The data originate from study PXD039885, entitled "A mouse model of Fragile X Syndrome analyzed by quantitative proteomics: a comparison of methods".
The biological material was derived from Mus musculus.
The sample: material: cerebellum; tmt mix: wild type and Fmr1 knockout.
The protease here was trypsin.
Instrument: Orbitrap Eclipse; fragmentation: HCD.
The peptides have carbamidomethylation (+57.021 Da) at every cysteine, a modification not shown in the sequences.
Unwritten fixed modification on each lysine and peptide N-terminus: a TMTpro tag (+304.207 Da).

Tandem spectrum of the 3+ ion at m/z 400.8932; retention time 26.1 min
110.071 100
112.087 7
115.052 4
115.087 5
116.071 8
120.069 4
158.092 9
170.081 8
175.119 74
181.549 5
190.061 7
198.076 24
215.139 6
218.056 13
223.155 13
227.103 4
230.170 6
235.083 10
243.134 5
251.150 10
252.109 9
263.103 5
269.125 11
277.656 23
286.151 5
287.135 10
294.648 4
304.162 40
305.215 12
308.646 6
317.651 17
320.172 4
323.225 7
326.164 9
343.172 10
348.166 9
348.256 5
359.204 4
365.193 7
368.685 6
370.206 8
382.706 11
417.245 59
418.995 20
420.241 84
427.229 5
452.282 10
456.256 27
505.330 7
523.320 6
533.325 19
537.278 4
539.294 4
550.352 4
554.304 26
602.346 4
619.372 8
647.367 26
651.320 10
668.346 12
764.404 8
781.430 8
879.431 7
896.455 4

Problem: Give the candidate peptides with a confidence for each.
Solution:
* DLNHIER [confident, 99%]

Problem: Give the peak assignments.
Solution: immonium H 110.071 | immonium R-NH3 112.087 | y1-NH3 158.092 | y1 175.119 | int IE-CO 215.139 | int HI-CO 223.155 | int IE 243.134 | int HI 251.150 | int NH 252.109 | y4^2 277.656 | y2-H2O 286.151 | y2-NH3 287.135 | y2 304.162 | intact tag 305.215 | y5-NH3^2 326.164 | int LNH 365.193 | y6-NH3^2 382.706 | y3 417.245 | b1 420.241 | a2 505.330 | b2 533.325 | y4-NH3 537.278 | y4 554.304 | a3 619.372 | b3 647.367 | y5-NH3 651.320 | y5 668.346 | y6-NH3 764.404 | y6 781.430

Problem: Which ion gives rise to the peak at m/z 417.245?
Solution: m/z 417.245 is due to y3, that is, the last 3 residues (IER), charge 1+.

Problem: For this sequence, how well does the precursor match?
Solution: From the calculated m/z, 400.8934, an error of -0.5 ppm follows.

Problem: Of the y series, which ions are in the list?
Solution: y1, y2, y3, y4, y5 and y6.

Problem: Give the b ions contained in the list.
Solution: b1, b2 and b3.